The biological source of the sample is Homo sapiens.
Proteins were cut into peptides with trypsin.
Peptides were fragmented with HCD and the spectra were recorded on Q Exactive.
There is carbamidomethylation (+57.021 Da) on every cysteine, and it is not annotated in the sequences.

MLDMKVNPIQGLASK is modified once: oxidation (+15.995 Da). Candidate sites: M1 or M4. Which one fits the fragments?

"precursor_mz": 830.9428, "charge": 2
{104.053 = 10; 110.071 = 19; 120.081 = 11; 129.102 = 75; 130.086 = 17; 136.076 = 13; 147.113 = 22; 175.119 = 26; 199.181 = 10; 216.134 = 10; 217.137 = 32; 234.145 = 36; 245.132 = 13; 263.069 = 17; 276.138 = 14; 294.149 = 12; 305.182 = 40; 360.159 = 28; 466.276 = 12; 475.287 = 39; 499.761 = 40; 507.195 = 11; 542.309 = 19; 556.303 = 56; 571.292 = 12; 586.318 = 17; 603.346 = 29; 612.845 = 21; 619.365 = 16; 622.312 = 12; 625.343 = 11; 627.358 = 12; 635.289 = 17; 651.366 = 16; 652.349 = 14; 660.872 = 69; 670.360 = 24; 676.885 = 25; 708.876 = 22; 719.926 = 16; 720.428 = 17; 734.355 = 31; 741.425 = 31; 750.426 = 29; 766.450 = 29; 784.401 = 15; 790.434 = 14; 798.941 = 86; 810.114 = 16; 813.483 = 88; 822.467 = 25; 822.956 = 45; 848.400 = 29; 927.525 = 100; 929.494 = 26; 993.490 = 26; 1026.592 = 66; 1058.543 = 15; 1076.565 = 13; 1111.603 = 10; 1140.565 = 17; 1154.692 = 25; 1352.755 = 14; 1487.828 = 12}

What is seen for b3 at 360.159, y12++ at 651.366 and y13++ at 708.876 fits M4 and does not fit M1. The peptide is MLDM[Oxidation]KVNPIQGLASK; the site is M4.

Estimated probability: 99%
Marked peaks: 147.113 -> y1 +K, 234.145 -> y2 +S, 305.182 -> y3 +A, 475.287 -> y5 +GL, 603.346 -> y6 +Q, 813.483 -> y8 +PI, 927.525 -> y9 +N, 1026.592 -> y10 +V, 1154.692 -> y11 +K, 651.366 -> y12++ +M[Oxidation], 708.876 -> y13++ +D, 245.132 -> b2 +ML, 360.159 -> b3 +D, 507.195 -> b4 +M[Oxidation], 635.289 -> b5 +K, 734.355 -> b6 +V, 848.400 -> b7 +N, 1058.543 -> b9 +PI, 622.312 -> b11++ +QG, 129.102 -> y1-H2O, 130.086 -> y1-NH3, 216.134 -> y2-H2O, 586.318 -> y6-NH3, 619.365 -> y12-CH4SO++, 1352.755 -> y13-CH4SO, 571.292 -> b5-CH4SO, 670.360 -> b6-CH4SO, 784.401 -> b7-CH4SO, 217.137 -> a2, 798.941 -> parent-CH4SO++, 263.069 -> internal-DM[Oxidation], 276.138 -> internal-M[Oxidation]K, 104.053 -> imm M